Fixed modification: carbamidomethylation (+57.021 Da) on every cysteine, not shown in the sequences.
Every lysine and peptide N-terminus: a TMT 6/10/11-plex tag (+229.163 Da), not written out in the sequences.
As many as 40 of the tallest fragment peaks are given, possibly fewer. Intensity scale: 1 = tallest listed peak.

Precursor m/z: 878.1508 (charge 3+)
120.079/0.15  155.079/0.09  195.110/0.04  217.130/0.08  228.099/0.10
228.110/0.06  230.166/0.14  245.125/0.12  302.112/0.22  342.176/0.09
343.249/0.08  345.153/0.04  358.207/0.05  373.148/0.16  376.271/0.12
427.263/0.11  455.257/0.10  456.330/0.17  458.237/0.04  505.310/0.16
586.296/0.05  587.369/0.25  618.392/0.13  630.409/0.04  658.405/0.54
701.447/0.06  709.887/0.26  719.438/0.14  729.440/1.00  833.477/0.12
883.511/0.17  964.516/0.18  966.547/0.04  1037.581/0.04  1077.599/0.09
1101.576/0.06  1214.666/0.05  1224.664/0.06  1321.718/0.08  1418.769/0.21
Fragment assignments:
- 729.440: b5
- 658.405: b4
- 709.887: y10 2+
- 587.369: b3
- 302.112: internal PGM(ox)
- 1418.769: y10
- 964.516: y6
- 456.330: b2
- 883.511: b7
- 505.310: y2
- 373.148: internal APGM(ox)
- 120.079: F immonium
- 230.166: tag ion
- 719.438: y4
- 618.392: y3
- 833.477: y5
- 376.271: y1
- 245.125: internal LM
- 455.257: internal IPPF
- 342.176: internal PPF
- 155.079: internal PG
- 1077.599: y7
- 1321.718: y9
- 343.249: b1
- 701.447: a5
- 1101.576: b9
- 1224.664: y8
- 358.207: internal PFI
- 586.296: internal PPFIM
- 1214.666: b10
- 630.409: a4
- 1037.581: b9-CH4SO
- 195.110: internal PP
- 966.547: b8-CH4SO
Best hit: ILMAAPGM(ox)AIPPFIMNTLEK - 0.99
PTMs: oxidation on M8; Elemental formula: C115[13C]8H204N24[15N]2O30S3; Calculated mass: 2631.4608 Da; Mass error: -11.5 ppm; Intensity explained: 93%; Backbone bonds with an ion: 17 of 19; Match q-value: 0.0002; Protein: Sideroflexin-1 (Sfxn1, Q99JR1); Residues whose order the peaks leave open: P6-G7, M8-A9

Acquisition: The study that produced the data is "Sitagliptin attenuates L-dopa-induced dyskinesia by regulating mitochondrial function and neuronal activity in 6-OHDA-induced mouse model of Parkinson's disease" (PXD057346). Source organism: Mus musculus. The study tests whether sitagliptin, an antidiabetic drug, reduces L-dopa-induced dyskinesia in a mouse model of Parkinson's disease made by unilateral 6-OHDA lesion. Lesioned mice received L-dopa with vehicle or with sitagliptin for 11 days, and striatal proteomes were compared by TMT 11-plex labelling with high-pH fractionation. The sample: run type: fraction series; material: striatum; mixed conditions: vehicle + L-dopa and sitagliptin + L-dopa; fraction: fraction 11. Proteins were digested with trypsin. MS2 spectra: HCD, acquired on Orbitrap Exploris 240.